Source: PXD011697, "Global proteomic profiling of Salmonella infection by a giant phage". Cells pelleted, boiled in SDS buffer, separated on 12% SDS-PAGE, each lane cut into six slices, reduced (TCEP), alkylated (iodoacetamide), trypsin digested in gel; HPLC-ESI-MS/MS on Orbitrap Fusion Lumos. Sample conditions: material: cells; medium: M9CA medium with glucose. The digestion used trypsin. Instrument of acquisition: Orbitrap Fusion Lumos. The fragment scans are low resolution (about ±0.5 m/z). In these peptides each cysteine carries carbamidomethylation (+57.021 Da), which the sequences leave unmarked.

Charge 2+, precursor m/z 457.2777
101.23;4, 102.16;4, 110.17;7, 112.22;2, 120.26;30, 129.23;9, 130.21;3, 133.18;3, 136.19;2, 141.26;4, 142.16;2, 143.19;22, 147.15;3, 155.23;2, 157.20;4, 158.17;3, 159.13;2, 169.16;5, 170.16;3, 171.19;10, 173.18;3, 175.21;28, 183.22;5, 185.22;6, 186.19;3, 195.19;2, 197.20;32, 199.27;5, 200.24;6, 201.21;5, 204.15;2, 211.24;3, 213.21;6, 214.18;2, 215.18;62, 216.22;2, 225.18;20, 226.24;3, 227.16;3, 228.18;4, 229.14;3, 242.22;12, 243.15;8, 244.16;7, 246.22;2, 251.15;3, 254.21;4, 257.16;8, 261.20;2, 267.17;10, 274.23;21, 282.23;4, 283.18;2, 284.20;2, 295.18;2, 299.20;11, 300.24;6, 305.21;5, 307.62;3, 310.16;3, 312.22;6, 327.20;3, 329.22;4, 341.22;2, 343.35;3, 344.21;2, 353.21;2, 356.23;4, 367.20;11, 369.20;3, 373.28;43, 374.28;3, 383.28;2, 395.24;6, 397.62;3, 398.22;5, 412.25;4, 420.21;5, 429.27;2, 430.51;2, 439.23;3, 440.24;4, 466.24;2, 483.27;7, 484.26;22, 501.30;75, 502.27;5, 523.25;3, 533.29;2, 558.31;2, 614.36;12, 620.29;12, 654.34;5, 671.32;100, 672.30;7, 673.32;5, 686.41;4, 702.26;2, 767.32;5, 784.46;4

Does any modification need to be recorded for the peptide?
No, none.

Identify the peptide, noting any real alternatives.
ELGLQVVR, 99%

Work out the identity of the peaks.
y1 175.21
y2 274.23
y3 373.28
y4 501.30
y5 614.36
y6 671.32
y2-NH3 257.16
y3-NH3 356.23
y4-NH3 484.26
b2-H2O 225.18
b3-H2O 282.23
b4-H2O 395.24
a1 102.16
a2 215.18
y3 13C 374.28
y4 13C 502.27
y6 13C 672.30

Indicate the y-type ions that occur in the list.
y1, y2, y3, y4, y5 and y6.

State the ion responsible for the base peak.
The annotation at m/z 671.32 is y6, which stands for the last 6 residues (GLQVVR), charge 1+.

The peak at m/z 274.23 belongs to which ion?
It is y2 at m/z 274.23: the last 2 residues (VR), charge 1+.